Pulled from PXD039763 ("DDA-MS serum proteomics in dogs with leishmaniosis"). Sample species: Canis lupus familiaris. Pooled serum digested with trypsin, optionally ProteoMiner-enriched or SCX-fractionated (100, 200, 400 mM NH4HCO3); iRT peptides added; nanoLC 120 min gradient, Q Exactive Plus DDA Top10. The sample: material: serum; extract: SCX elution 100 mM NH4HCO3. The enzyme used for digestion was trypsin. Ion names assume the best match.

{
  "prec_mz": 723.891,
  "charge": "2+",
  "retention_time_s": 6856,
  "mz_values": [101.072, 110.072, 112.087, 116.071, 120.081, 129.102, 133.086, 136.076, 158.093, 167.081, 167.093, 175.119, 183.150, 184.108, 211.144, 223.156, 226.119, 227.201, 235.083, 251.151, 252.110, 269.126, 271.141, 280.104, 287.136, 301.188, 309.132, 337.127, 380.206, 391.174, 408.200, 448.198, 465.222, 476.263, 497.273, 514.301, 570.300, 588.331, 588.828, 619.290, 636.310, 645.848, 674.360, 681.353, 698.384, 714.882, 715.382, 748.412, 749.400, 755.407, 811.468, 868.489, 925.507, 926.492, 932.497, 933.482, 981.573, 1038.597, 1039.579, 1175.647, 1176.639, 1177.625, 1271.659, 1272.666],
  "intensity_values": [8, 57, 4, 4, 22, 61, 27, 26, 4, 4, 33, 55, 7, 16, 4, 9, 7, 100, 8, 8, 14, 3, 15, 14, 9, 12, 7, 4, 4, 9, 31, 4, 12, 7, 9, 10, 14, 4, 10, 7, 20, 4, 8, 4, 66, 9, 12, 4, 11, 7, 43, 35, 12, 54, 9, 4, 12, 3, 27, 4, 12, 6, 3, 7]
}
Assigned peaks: {"175.119": "y1 +R", "514.301": "y4 +PIE", "698.384": "y6 +PS", "811.468": "y7 +L", "926.492": "y8 +D", "1039.579": "y9 +I", "1176.639": "y10 +H", "588.828": "y10^2+", "645.848": "y11^2+ +N", "271.141": "b2 +(+57.02)-VN", "408.200": "b3 +H", "636.310": "b5 +ID", "749.400": "b6 +L", "933.482": "b8 +PS", "1272.666": "b11 +PIE", "158.093": "y1-NH3", "287.136": "y2-NH3", "497.273": "y4-NH3", "681.353": "y6-NH3", "391.174": "b3-NH3", "619.290": "b5-NH3", "129.102": "a1", "380.206": "a3", "714.882": "p-H2O^2+", "715.382": "p-NH3^2+", "183.150": "int. LP-CO", "211.144": "int. LP", "223.156": "int. HI-CO", "251.151": "int. HI", "252.110": "int. NH", "110.072": "H immonium", "112.087": "R-NH3 immonium"}
Proposed sequence: (+57.02)-VNHIDLPSPIER - 55%
Observed mass: 1445.767 Da